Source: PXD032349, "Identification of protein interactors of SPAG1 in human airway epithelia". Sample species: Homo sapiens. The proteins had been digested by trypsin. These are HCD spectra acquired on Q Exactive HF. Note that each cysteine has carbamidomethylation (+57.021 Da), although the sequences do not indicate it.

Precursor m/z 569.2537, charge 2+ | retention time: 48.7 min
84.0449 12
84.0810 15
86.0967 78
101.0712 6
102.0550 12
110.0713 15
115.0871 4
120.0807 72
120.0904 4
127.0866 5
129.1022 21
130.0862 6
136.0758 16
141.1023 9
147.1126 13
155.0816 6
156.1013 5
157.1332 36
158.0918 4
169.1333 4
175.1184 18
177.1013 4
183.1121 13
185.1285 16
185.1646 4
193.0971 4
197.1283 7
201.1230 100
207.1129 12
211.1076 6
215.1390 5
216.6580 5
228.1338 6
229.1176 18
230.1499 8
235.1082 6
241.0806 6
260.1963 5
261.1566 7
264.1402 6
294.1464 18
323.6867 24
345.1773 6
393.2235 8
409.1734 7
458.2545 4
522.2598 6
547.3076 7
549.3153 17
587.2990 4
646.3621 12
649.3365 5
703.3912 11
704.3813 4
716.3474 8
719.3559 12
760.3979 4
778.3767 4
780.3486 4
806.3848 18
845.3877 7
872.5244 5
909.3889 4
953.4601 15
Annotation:
84.0449,imm. E-H2O
84.0810,imm. K-NH3
86.0967,imm. L/I
102.0550,imm. E
129.1022,y1-H2O
130.0862,y1-NH3
147.1126,y1
201.1230,a2
211.1076,b2-H2O
229.1176,b2
230.1499,y2-CH4SO
294.1464,y2
345.1773,y3-CH4SO
409.1734,y3
522.2598,y4
587.2990,y5-CH4SO
716.3474,y6-CH4SO
780.3486,y6
845.3877,y7-CH4SO
909.3889,y7
Leading candidate: DLEEELDM(+15.99)K
Confidence in the match: 99%
Not ruled out: none
PTMs: oxidation on M8; Molecular formula: C46H76N10O21S; Calculated monoisotopic mass: 1136.4907 Da; Bonds covered: 6 of 8; Organism: Homo sapiens; Observed mass: 1136.493 Da; Residues the ladder does not order: D1-L2